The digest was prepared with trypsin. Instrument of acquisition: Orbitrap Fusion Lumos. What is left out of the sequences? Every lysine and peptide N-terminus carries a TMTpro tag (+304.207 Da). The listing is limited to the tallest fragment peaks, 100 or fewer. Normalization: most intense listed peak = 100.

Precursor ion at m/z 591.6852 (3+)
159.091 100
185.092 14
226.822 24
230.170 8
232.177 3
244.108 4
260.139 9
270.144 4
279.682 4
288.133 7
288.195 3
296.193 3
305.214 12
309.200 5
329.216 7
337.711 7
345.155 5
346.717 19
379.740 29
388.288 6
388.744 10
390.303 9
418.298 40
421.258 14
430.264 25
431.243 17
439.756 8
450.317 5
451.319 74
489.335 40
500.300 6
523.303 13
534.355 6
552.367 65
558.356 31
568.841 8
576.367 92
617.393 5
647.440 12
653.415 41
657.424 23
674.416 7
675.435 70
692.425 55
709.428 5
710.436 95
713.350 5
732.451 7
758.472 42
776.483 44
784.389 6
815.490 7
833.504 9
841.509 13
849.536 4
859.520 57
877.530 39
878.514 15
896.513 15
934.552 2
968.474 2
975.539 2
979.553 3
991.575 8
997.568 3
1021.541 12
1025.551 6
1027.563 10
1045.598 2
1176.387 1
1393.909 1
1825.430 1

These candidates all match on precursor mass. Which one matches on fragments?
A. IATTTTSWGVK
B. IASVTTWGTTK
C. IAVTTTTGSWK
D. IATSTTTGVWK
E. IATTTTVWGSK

B, that is, IASVTTWGTTK. b and y ion matches: 3 for A, 12 for B, 3 for C, 3 for D and 3 for E.

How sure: confident
Peak labels: 451.319 y1, 552.367 y2, 653.415 y3, 710.436 y4, 896.513 y5, 997.568 y6, 418.298 b1, 489.335 b2, 576.367 b3, 675.435 b4, 776.483 b5, 877.530 b6, 534.355 y2-18, 692.425 y4-18, 346.717 y4-18^2, 439.756 y5-18^2, 979.553 y6-18, 558.356 b3-18, 657.424 b4-18, 758.472 b5-18, 859.520 b6-18, 1045.598 b7-18, 390.303 a1, 647.440 a4, 849.536 a6, 244.108 WG internal, 260.139 TW-28 internal, 288.133 TW internal, 345.155 TWG internal, 159.091 imm W, 305.214 tag ion